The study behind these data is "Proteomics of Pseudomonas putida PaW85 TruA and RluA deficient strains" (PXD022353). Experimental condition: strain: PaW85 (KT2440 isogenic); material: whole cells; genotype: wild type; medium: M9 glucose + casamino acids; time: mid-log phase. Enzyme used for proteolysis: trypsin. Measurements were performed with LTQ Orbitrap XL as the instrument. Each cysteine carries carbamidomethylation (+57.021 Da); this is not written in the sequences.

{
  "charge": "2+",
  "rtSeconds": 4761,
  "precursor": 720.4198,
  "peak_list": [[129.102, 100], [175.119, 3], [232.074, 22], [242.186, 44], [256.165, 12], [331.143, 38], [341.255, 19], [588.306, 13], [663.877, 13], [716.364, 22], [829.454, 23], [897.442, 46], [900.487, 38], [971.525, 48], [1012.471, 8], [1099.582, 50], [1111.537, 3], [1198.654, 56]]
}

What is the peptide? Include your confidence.
LKVQAAIQGEQVR
Confidence in the match: 99%

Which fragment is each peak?
175.12 y1, 588.31 y5, 716.36 y6, 829.45 y7, 900.49 y8, 971.53 y9, 1099.58 y10, 1198.65 y11, 663.88 y12^2, 242.19 b2, 341.26 b3, 256.17 int(AAI)
Probable second peptide in the scan: CAVVDPGDAGPVER, charge 2, m/z 721.34; its peaks: 232.07 b2, 331.14 b3, 897.44 y9, 1012.47 y10, 1111.54 y11